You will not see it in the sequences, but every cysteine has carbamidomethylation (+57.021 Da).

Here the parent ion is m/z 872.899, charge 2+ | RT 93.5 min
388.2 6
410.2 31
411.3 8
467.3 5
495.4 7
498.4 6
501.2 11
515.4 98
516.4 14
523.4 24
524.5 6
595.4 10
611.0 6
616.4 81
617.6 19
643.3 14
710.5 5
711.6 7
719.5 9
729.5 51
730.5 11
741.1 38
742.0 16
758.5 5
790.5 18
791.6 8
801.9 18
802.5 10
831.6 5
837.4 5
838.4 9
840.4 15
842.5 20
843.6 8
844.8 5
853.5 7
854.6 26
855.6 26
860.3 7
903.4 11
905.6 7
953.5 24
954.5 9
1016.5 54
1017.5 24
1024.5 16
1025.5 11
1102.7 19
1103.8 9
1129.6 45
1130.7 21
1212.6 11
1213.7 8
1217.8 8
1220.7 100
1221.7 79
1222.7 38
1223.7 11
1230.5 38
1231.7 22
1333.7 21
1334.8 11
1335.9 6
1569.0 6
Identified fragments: 515.4 is y4; 616.4 is y5; 1016.5 is b8; 729.5 is y6; 1129.6 is b9; 1230.5 is b10; 1017.5 is b8 M+1; 1231.7 is b10 M+1; 1130.7 is b9 M+1; 842.5 is y7; 617.6 is y5 M+1; 1102.7 is y9; 801.9 is y13^2; 643.3 is b5; 516.4 is y4 M+1; 903.4 is b7; 1212.6 is b10-H2O; 730.5 is y6 M+1; 1103.8 is y9 M+1; 1213.7 is b10-H2O M+1; 1217.8 is y10; 843.6 is y7 M+1; 711.6 is y6-H2O; 498.4 is y4-NH3
Rank 1: [Formyl]-NPCQDPYILTPENR [0.90]
Molecular formula: C74H113N21O26S | Cleavages seen: 7 of 13 | Protein match: EGF-containing fibulin-like extracellular matrix protein 1 (EFEMP1, Q12805) | Position in protein: 363-376 | Neutral mass: 1743.783 Da

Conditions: Origin (species): Homo sapiens. Sample conditions: material: carotid atherosclerotic plaque tissue; clinical group: carotid atherosclerosis; method: SDS-PAGE in-gel tryptic digest, label-free LC-MS/MS; fraction: gel band 13. The digestion used trypsin. Fragmentation was carried out by CID. Fragments were measured at unit resolution, so match them within 0.5 m/z.